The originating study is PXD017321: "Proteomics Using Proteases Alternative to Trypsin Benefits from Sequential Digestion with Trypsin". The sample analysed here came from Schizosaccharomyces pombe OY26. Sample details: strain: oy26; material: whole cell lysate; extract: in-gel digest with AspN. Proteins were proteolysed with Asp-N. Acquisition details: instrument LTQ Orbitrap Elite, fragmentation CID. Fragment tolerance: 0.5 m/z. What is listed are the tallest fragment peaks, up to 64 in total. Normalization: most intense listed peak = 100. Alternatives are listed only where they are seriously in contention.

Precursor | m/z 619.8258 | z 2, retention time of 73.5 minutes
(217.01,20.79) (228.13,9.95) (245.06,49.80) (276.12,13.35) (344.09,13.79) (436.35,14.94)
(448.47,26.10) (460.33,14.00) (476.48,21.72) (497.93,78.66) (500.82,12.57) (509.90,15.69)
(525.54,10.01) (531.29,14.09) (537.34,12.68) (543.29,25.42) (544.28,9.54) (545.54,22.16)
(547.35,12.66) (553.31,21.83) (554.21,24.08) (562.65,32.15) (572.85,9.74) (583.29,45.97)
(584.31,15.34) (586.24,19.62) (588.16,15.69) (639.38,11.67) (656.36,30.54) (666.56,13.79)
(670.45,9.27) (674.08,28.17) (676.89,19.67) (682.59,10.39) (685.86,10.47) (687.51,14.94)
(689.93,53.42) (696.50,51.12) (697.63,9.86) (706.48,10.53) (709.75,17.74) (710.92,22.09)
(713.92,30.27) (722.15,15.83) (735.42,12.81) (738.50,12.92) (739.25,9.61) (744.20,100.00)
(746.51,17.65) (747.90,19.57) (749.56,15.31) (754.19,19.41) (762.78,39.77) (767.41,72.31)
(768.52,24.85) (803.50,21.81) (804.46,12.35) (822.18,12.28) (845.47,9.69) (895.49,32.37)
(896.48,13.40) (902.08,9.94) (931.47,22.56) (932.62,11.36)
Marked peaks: 497.93 [y9++], 767.41 [y7], 696.50 [y6], 245.06 [b2], 583.29 [y5], 895.49 [y8], 562.65 [y10++], 656.36 [b6], 448.47 [y8++], 543.29 [b5], 768.52 [y7 13C], 931.47 [b8], 803.50 [b7], 217.01 [a2], 584.31 [y5 13C], 436.35 [y4], 344.09 [b3], 896.48 [y8 13C], 804.46 [b7 13C], 639.38 [b6-NH3], 932.62 [b8 13C], 697.63 [y6 13C], 544.28 [b5 13C]
Proposed peptide: DEVKAIFKSAM
Estimated probability: 0.99
Theoretical neutral mass: 1237.6377 Da
Precursor mass error: -0.5 ppm
Explained intensity: 45%
Backbone bonds with an ion: 8 of 10
Protein match: Alcohol dehydrogenase 4 (adh4, Q09669)
Measured neutral mass: 1237.637 Da
Residues the ladder does not order: S9-M11